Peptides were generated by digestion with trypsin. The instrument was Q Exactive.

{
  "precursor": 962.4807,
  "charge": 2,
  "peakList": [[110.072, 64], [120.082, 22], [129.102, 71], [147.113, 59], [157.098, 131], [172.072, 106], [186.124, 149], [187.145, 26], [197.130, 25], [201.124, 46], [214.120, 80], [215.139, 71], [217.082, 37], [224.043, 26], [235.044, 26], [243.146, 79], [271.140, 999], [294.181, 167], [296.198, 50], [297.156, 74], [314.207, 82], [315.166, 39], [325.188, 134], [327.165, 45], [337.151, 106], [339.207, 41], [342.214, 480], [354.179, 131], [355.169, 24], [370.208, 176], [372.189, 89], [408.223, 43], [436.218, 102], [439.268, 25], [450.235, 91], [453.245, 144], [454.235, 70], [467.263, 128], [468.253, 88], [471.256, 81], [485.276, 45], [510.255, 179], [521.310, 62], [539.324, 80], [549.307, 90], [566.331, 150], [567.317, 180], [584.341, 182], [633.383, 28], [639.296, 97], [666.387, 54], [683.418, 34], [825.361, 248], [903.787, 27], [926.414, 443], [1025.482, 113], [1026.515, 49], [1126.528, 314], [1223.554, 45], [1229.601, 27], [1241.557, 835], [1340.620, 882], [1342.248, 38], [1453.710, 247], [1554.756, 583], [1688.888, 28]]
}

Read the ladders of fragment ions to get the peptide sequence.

The 2+ precursor ion, m/z 962.4807, has neutral mass 1922.947 Da.

Reading from the C-terminal end, the y series starts at water plus a proton (19.018):
y1 147.113: +128.095 = K
y2 294.181: +147.068 = F
y4 510.255: +216.074 = tentatively C + L/I, or D + T, or E + S, order unknown
y5 639.296: +129.041 = E
y(n) 825.361: +186.065 = tentatively W, or A + D, or E + G, order unknown
y(n) 926.414: +101.053 = T
y(n) 1025.482: +99.068 = V
y(n) 1126.528: +101.046 = T
y(n) 1241.557: +115.029 = D
y(n) 1340.620: +99.063 = V
y(n) 1453.710: +113.090 = L/I
y(n) 1554.756: +101.046 = T
Step from the last y ion to MH+: 369.20 = an unassigned stretch

Here is the b series, read from the N-terminus and starting from a proton (1.007):
b(n) 157.098: +156.091 = tentatively R, or G + V, order unknown
b(n) 271.140: +114.042 = N
b(n) 370.208: +99.068 = V
b(n) 471.256: +101.048 = T
b(n) 584.341: +113.085 = L/I
b(n) 683.418: +99.077 = V

These steps get as far as <156.091>NVTLVDTVT<186.065>E<216.074>FK, leaving the gaps open. L stands for leucine or isoleucine, which have the same mass.

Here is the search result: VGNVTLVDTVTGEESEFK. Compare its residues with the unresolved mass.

VG accounts for the 156.091 gap (calc. 156.090).
GE accounts for the 186.065 gap (calc. 186.064).
SE accounts for the 216.074 gap (calc. 216.075).
The whole peptide comes to 1922.947 Da, against 1922.947 measured.

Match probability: 99%
Annotation: 147.113 = y1; 294.181 = y2; 510.255 = y4; 639.296 = y5; 825.361 = y7; 926.414 = y8; 1025.482 = y9; 1126.528 = y10; 1241.557 = y11; 1340.620 = y12; 1453.710 = y13; 1554.756 = y14; 157.098 = b2; 271.140 = b3; 370.208 = b4; 471.256 = b5; 584.341 = b6; 683.418 = b7; 1223.554 = y11-18; 453.245 = b5-18; 454.235 = b5-17; 566.331 = b6-18; 567.317 = b6-17; 666.387 = b7-17; 129.102 = a2; 243.146 = a3; 342.214 = a4; 172.072 = internal GN; 186.124 = internal NV-28; 187.145 = internal TL-28; 197.130 = internal TL-18; 201.124 = internal VT; 214.120 = internal NV; 215.139 = internal TL; 217.082 = internal DT; 296.198 = internal VTL-18; 297.156 = internal NVT-18; 314.207 = internal VTL; 315.166 = internal NVT; 372.189 = internal GNVT; 120.082 = F immonium